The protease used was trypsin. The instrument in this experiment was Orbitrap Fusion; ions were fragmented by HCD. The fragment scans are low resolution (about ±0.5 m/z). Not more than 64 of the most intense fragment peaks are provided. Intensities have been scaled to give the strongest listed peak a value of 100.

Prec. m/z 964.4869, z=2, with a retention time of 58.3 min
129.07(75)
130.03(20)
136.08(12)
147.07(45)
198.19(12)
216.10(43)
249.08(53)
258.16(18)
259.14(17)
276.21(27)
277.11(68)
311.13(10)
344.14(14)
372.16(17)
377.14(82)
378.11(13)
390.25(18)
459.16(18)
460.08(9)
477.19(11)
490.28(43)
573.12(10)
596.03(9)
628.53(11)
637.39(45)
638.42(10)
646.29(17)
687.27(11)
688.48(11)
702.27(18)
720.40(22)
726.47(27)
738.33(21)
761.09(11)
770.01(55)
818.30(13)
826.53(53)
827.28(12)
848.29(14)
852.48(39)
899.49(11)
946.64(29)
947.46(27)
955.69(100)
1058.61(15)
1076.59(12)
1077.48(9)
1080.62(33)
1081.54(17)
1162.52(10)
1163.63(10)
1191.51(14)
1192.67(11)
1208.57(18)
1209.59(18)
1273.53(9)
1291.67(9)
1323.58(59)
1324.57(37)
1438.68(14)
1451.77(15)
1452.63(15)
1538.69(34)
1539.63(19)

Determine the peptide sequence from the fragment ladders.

The precursor ion at m/z 964.4869 carries charge 2+, so its neutral mass is 1926.959 Da.

In the y series, reading runs from the C-terminus and begins at water plus a proton (19.018):
y1 147.07: +128.05 = K/Q
y2 276.21: +129.14 = E
y3 377.14: +100.93 = T
y4 490.28: +113.14 = L/I
y5 637.39: +147.11 = F
y6 738.33: +100.94 = T
y7 852.48: +114.15 = N
y9 1080.62: +228.14 = perhaps D + L/I, or E + V, or M + P, or N + N (order unknown)
y10 1208.57: +127.95 = K/Q
y11 1323.58: +115.01 = D
y12 1451.77: +128.19 = K/Q
y13 1538.69: +86.92 = S
MH+ - last y ion: 389.28 = unidentified residues

From the N-terminus, the b series, with one proton (1.007) as its origin:
b2 277.11: +276.10 = perhaps E + F, or E + M(+15.99), or L/I + Y (order unknown)
b3 390.25: +113.14 = L/I
b4 477.19: +86.94 = S
b6 720.40: +243.21 = perhaps D + K/Q, or E + N, or G + W, or R + S (order unknown)
b7 848.29: +127.89 = K/Q
b9 1076.59: +228.30 = perhaps D + L/I, or E + V, or M + P, or N + N (order unknown)
b11 1291.67: +215.08 = perhaps K/Q + S, or N + T (order unknown)
b12 1438.68: +147.01 = F

Putting the steps together: [gap 276.10]LS(K/Q)D(K/Q)[gap 228.30]NTFLTE(K/Q). This is not a full sequence. Any L could be I.

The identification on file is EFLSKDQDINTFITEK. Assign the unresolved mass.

EF accounts for the 276.10 gap (calc. 276.111).
DI accounts for the 228.30 gap (calc. 228.111).
Whole peptide: calculated 1926.957 Da, measured 1926.959.

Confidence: 99%
Matched peaks:
129.07: y1-H2O
147.07: y1
249.08: a2
258.16: y2-H2O
276.21: y2
277.11: b2
372.16: b3-H2O
377.14: y3
378.11: y3 isotope
390.25: b3
459.16: b4-H2O
477.19: b4
490.28: y4
596.03: b10²⁺ or y10-H2O²⁺
637.39: y5
638.42: y5 isotope
646.29: b11²⁺
702.27: b6-H2O
720.40: b6
726.47: y12²⁺
738.33: y6
770.01: y13²⁺
826.53: y14²⁺
848.29: b7
852.48: y7
955.69: prec-H2O²⁺
1058.61: b9-H2O
1076.59: b9
1077.48: b9 isotope
1080.62: y9
1081.54: y9 isotope
1162.52: a10
1191.51: y10-NH3
1192.67: y10-NH3 isotope
1208.57: y10
1273.53: b11-H2O
1291.67: b11
1323.58: y11
1324.57: y11 isotope
1438.68: b12
1451.77: y12
1452.63: y12 isotope
1538.69: y13
1539.63: y13 isotope